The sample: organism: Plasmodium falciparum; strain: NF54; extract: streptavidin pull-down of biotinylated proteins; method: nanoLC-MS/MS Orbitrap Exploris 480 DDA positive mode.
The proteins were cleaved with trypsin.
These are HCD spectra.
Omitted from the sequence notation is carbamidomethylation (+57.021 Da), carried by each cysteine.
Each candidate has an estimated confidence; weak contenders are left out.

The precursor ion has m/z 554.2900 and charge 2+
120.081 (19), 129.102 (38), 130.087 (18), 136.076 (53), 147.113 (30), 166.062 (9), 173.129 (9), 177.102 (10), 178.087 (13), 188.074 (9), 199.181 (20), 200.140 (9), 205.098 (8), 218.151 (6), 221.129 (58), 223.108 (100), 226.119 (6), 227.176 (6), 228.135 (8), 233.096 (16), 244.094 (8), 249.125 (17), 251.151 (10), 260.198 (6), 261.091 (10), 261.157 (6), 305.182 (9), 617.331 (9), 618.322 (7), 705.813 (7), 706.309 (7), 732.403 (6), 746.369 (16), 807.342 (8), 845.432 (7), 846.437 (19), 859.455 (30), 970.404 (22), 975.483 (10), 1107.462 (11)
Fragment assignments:
147.11,y(1) +K
260.20,y(2) +I
617.33,y(5) +NEN
746.37,y(6) +E
859.46,y(7) +I
249.13,b(2) +TF
129.10,y(1)-H2O
130.09,y(1)-NH3
221.13,a(2)
120.08,imm(F)
Top candidate: TFIENENIK [secure]
Formula: C49H78N12O17 | Calculated mass: 1106.5608 Da | Matched intensity: 36% | Cleavages seen: 5 of 8 | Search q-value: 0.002 | Neutral mass: 1106.565 Da | Termini: one end was not made by the enzyme | Stretches of unproven order: T1-F2, N5-N7